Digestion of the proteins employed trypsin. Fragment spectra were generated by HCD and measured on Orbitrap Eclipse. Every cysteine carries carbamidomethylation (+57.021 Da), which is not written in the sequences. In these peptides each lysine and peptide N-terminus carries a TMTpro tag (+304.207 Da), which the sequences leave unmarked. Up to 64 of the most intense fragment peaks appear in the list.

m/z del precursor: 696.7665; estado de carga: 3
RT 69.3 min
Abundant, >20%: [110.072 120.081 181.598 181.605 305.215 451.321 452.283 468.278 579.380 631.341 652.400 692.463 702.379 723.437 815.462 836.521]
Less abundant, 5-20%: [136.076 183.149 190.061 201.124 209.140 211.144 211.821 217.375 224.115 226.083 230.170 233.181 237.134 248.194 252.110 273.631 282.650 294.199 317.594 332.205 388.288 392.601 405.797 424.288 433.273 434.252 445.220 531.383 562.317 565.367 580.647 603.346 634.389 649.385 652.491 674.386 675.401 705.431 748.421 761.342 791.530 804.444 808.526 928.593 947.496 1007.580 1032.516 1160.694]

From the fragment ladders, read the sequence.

The precursor sits at m/z 696.7665 with charge 3+, so the neutral mass is 2087.278 Da.

y series, C-terminal end first, starting from the mass of water plus a proton (19.018):
y1 451.321: +432.303 = K(+304.21)
y2 579.380: +128.059 = Q
y3 692.463: +113.083 = L/I
y4 791.530: +99.067 = V
y5 928.593: +137.063 = H
Last y -> MH+ (whole peptide): 1159.69 = an open gap

b ladder as read from the N-terminus, with a proton (1.007) as the base:
b1 452.283: +451.276 = F with the terminal +304.21
b2 565.367: +113.084 = L/I
b3 652.400: +87.033 = S
b4 723.437: +71.037 = A
b5 836.521: +113.084 = L/I
b? 1160.694: +324.173 = an open gap

From these steps alone: FLSAL<gap 324.173>HVLQK. I and L are not distinguished.

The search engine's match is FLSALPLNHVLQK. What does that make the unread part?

- PLN: calculated 324.180, observed 324.173
The peptide's calculated mass is 2087.275 Da.

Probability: 99%
Peaks accounted for: imm. H = 110.07 | imm. F = 120.08 | internal LP-CO = 183.15 | internal LS = 201.12 | internal HV-CO = 209.14 | internal LP = 211.14 | internal NH-CO = 224.12 | internal HV = 237.13 | internal NH = 252.11 | intact tag = 305.22 | a1 = 424.29 | y1 = 451.32 | b1 = 452.28 | b2 = 565.37 | y2 = 579.38 | b3-H2O = 634.39 | b9^2 = 649.39 | b3 = 652.40 | y3 = 692.46 | b4-H2O = 705.43 | b4 = 723.44 | y4 = 791.53 | a5 = 808.53 | b5 = 836.52 | y5 = 928.59 | b8 = 1160.69